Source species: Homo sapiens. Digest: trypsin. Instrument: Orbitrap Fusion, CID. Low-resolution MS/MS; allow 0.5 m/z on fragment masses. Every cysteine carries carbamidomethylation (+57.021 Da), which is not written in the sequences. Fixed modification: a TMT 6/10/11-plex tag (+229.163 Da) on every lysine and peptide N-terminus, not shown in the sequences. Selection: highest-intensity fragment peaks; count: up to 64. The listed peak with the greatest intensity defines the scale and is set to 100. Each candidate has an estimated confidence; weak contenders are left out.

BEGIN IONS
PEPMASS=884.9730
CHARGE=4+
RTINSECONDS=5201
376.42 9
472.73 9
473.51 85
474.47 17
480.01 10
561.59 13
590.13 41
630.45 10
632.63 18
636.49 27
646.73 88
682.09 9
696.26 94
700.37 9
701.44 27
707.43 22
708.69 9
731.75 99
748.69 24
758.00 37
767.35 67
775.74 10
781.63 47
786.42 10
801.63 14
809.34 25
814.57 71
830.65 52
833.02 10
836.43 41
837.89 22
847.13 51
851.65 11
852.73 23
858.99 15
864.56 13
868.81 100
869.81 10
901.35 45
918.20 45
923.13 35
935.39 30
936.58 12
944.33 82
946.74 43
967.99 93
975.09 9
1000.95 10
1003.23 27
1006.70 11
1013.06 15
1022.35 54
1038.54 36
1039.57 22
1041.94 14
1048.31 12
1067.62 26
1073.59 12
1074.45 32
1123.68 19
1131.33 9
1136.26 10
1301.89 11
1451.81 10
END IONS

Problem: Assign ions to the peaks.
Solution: 376.42 is y1 +K, 473.51 is y2 +P, 636.49 is y3 +Y, 707.43 is y4 +A, 836.43 is y5 +E, 923.13 is y16++, 1003.23 is y17++ +C, 1038.54 is y18++ +A, 1074.45 is y19++ +A, 1123.68 is y20++ +V, 830.65 is b4, 480.01 is b5++ +Q, 561.59 is b6++ +Y, 590.13 is b7++ +G, 646.73 is b8++ +L, 696.26 is b9++ +V, 731.75 is b10++ +A, 767.35 is b11++ +A, 847.13 is b12++ +C, 918.20 is b14++ +AA, 946.74 is b15++ +G, 975.09 is b16++ +G, 1067.62 is b18++ +QG, 1136.26 is b19++ +H, 758.00 is b19+++, 781.63 is b20+++ +A, 1301.89 is b22++ +M[+15.9949]I, 901.35 is b23+++ +V, 944.33 is b24+++ +E, 967.99 is b25+++ +A, 1022.35 is b26+++ +Y, 935.39 is y6 or y26-H2O+++, 474.47 is y2 13C

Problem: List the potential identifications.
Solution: KEGGQYGLVAACAAGGQGHAM[+15.9949]IVEAYPK
ID confidence: 0.99
Runners-up: n/a

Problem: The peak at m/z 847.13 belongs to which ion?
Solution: m/z 847.13 is labelled b12++, which refers to the first 12 residues (KEGGQYGLVAAC), charge 2+.

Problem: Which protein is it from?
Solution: Trifunctional enzyme subunit beta, mitochondrial (HADHB, P55084), residues 447 to 474.